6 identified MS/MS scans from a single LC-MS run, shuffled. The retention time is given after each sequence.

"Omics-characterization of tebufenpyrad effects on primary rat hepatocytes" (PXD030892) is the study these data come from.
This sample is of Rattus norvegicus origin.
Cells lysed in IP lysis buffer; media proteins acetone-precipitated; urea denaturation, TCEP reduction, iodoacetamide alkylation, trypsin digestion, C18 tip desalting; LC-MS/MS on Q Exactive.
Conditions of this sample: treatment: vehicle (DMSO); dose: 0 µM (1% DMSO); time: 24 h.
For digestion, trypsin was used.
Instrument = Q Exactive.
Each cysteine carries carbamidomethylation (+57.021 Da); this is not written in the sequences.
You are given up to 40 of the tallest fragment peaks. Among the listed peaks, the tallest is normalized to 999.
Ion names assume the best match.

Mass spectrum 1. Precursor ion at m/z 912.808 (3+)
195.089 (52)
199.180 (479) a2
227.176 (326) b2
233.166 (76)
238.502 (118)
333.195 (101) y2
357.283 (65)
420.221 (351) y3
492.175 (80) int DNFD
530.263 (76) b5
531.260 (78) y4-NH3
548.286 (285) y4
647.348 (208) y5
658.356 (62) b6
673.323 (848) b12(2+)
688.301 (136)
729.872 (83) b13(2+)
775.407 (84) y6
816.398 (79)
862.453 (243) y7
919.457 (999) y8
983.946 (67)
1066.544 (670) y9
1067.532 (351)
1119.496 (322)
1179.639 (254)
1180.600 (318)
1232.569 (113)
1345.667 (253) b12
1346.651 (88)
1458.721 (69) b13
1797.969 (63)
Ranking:
1. ILGDMKPVDNFDLVLFGSQVQSWK | 99%
RT: 74.7 min

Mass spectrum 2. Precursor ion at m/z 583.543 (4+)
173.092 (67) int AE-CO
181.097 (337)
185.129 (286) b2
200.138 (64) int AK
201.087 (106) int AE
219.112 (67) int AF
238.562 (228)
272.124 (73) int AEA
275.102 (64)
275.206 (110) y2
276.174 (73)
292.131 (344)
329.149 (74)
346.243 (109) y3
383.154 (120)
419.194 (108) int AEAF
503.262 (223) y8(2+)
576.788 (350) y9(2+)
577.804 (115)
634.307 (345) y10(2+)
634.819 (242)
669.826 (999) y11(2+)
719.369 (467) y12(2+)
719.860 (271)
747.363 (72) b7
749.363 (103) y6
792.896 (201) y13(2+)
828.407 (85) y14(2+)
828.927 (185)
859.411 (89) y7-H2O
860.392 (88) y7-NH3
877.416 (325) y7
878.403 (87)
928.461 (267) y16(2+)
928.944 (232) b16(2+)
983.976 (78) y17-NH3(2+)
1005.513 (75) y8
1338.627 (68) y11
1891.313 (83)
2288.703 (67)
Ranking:
1. ALYQAEAFVADFKQCNEAKK | 99%
RT: 49.0 min

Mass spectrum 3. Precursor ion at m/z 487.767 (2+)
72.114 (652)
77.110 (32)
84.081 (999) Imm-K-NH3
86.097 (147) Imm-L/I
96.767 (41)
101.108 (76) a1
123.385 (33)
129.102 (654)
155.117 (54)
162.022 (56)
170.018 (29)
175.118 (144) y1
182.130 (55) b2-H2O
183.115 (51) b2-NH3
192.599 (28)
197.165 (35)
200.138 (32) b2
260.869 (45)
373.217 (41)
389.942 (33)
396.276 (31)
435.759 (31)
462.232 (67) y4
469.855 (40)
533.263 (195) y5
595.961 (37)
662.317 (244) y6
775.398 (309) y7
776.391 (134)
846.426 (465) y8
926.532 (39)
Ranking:
1. KALEAASER | 99%
RT: 2.8 min

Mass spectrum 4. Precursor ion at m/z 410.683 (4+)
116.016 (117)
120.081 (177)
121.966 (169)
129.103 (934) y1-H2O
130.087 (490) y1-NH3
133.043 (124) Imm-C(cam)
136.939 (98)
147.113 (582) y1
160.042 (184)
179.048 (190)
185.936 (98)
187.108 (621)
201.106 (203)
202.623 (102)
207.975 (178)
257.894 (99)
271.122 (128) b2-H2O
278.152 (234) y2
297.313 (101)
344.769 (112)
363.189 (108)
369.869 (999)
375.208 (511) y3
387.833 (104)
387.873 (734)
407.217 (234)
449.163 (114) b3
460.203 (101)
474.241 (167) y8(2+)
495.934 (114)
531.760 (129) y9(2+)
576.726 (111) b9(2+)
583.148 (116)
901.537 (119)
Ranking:
1. KCCEDGMRDIPMK | 99%
RT: 22.4 min

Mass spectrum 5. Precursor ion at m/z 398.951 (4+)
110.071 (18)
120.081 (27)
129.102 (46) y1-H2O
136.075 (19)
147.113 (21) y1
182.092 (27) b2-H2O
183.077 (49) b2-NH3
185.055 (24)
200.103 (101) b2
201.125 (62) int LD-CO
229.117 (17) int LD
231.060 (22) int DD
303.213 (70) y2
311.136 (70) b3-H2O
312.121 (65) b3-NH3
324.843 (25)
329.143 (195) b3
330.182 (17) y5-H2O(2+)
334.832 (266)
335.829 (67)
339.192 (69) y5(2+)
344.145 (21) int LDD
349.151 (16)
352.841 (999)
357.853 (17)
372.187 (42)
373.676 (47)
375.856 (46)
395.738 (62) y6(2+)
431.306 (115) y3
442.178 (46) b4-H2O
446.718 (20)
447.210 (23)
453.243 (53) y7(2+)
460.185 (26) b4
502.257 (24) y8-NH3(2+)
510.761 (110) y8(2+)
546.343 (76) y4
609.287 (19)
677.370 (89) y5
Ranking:
1. QAEMLDDLMDKRK | 99%
RT: 37.5 min

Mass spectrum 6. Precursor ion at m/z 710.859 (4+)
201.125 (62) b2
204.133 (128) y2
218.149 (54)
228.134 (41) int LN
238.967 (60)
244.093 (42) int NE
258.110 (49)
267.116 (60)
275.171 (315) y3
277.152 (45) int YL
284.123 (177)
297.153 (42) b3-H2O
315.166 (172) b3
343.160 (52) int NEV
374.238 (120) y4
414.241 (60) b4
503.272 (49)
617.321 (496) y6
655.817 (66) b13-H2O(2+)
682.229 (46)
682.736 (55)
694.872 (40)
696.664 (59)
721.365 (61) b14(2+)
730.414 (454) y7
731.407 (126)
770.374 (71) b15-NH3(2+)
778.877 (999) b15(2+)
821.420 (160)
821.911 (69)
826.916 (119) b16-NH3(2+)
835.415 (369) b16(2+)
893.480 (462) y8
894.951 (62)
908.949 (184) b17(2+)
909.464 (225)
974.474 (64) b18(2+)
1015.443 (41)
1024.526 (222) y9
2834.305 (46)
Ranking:
1. VTNVKDGTTHSTSLDLFMYLNEVAGK | 99%
RT: 65.6 min